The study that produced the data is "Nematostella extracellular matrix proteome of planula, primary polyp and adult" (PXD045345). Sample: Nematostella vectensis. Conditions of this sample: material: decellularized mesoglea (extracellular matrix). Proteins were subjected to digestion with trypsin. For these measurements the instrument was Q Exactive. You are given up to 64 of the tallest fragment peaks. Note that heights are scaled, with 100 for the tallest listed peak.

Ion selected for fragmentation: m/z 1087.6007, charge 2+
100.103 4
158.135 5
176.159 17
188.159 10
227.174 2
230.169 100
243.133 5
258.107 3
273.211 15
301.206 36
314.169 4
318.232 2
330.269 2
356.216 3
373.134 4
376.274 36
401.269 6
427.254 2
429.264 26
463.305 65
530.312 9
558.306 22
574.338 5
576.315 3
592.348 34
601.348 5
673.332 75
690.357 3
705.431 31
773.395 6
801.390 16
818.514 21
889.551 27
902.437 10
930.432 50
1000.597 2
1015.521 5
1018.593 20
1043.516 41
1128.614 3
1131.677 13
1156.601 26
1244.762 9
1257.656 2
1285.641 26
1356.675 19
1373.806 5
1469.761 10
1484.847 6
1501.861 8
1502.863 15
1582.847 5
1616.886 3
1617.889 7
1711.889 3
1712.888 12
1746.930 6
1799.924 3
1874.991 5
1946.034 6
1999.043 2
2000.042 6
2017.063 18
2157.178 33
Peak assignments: 376.274 (y1 +K(+229.16)); 463.305 (y2 +S); 592.348 (y3 +E); 705.431 (y4 +L); 818.514 (y5 +L); 889.551 (y6 +A); 1018.593 (y7 +E); 1131.677 (y8 +L); 1244.762 (y9 +L); 1373.806 (y10 +E); 1501.861 (y11 +Q); 1616.886 (y12 +D); 301.206 (b1 +(+229.16)-A); 429.264 (b2 +Q); 558.306 (b3 +E); 673.332 (b4 +D); 801.390 (b5 +Q); 930.432 (b6 +E); 1043.516 (b7 +L); 1156.601 (b8 +L); 1285.641 (b9 +E); 1356.675 (b10 +A); 1469.761 (b11 +L); 1582.847 (b12 +L); 1711.889 (b13 +E); 574.338 (y3-H2O); 1484.847 (y11-NH3); 273.211 (a1); 401.269 (a2); 530.312 (a3); 773.395 (a5); 902.437 (a6); 1015.521 (a7); 227.174 (int(LL)); 243.133 (int(EL)); 258.107 (int(QE)); 314.169 (int(LEA)); 356.216 (int(ELL)); 373.134 (int(QED)); 427.254 (int(LLEA)); 230.169 (tag ion)
Best candidate: (+229.16)-AQEDQELLEALLESK(+229.16)
Conf.: 99%
Calculated monoisotopic mass: 2173.1884 Da
Error: -0.7 ppm
Intensity explained: 83%
Bonds covered: 14 of 14
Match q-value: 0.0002
Order not fixed by the main ion series: none